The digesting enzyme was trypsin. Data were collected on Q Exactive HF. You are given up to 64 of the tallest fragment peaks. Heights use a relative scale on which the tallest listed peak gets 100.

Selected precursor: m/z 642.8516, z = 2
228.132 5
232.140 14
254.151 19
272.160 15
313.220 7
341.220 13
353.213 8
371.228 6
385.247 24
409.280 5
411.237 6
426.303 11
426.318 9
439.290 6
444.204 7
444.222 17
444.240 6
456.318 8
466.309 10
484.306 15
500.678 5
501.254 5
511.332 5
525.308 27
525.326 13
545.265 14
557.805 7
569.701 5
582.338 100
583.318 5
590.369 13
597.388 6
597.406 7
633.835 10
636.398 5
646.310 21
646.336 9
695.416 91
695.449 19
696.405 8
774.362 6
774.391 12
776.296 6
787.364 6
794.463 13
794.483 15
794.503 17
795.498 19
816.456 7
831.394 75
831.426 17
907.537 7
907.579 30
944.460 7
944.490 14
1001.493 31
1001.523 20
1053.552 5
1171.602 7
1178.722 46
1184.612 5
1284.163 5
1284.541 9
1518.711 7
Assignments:
m/z 232.14: y2 +GR
m/z 444.22: y4 +PD
m/z 545.27: y5 +T
m/z 646.31: y6 +T
m/z 774.36: y7 +Q
m/z 831.39: y8 +G
m/z 944.49: y9 +L
m/z 1001.49: y10 +G
m/z 501.25: y10++
m/z 557.81: y11++ +I
m/z 1171.60: y12 +G
m/z 341.22: b4
m/z 511.33: b6 +LG
m/z 1053.55: b11
m/z 313.22: a4
m/z 633.84: precursor-H2O++
m/z 228.13: int. GIG
Assignment: LGIGLGQTTPDGR
Match confidence: firm, 99%
Modifications: none | Chemical formula: C54H93N17O19 | Theoretical neutral mass: 1283.6834 Da | Intensity explained: 26% | Bonds covered: 10 of 12 | Observed mass: 1283.689 Da | Order taken from the database: P10-D11, G12-R13